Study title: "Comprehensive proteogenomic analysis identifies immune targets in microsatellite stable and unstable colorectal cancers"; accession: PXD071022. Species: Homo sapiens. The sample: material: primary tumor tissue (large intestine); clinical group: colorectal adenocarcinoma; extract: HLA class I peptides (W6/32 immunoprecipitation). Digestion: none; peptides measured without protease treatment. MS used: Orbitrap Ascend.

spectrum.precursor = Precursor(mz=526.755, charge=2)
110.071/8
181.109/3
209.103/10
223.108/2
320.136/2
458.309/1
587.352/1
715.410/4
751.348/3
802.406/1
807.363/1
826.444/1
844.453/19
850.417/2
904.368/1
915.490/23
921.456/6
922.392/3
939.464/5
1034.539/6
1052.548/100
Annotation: 807.36 [b7+] | 904.37 [b8-NH3+]
Best candidate: KEFSNSNNL
Confidence: toss-up, 60%
Not ruled out: -
Likely also present: HAEQERVAL, 2+, precursor 526.78. Ions: 209.10 [b2+] | 458.31 [y4+] | 587.35 [y5+] | 715.41 [y6+] | 751.35 [b6+] | 844.45 [y7+] | 850.42 [b7+] | 915.49 [y8+] | 921.46 [b8+]